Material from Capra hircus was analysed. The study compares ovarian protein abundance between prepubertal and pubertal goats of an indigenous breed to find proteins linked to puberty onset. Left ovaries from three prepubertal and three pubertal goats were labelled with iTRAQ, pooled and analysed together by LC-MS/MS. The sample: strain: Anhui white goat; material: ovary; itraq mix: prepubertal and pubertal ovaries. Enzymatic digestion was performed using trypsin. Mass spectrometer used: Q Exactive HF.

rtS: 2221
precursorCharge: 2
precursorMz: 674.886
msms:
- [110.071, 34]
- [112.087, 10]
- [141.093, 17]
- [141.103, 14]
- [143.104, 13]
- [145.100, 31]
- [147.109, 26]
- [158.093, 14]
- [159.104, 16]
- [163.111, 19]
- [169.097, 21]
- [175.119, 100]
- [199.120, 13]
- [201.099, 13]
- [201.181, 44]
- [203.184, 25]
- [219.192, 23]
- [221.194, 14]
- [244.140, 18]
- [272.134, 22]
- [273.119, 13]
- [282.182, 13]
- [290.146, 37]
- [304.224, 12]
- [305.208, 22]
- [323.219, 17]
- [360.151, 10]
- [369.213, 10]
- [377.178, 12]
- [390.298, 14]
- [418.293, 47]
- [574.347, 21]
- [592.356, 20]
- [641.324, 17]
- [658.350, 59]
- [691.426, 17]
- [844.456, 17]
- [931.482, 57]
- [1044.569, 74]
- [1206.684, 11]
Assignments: y1 = 175.12 | y6 = 658.35 | y9 = 931.48 | b1 = 418.29 | y2 = 290.15 | y2-H2O = 272.13 | int PA = 169.10 | b3-H2O = 574.35 | b3 = 592.36 | b4 = 691.43 | y8 = 844.46 | y6-NH3 = 641.32 | y1-NH3 = 158.09 | a1 = 390.30 | int PA-CO = 141.10 | int PAI = 282.18 | y2-NH3 = 273.12 | y3 = 377.18 | imm R-NH3 = 112.09 | y3-NH3 = 360.15 | int PAIS = 369.21
Rank 1: [+304.2054]-ISSVPAISN[+0.9840]R (98%)
PTMs: an iTRAQ 8-plex tag on the N-terminus and deamidation on N9
Formula: C51[13C]7H101N16[15N]O19
Intensity explained: 55%
Bond coverage: 7 of 9
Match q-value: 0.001
Protein match: Proline and arginine rich end leucine rich repeat protein (PRELP, A0A8C2R371)
Location: 344-353
Organism: Capra hircus
Neutral mass: 1347.757 Da
Residues whose order the peaks leave open: P5-I7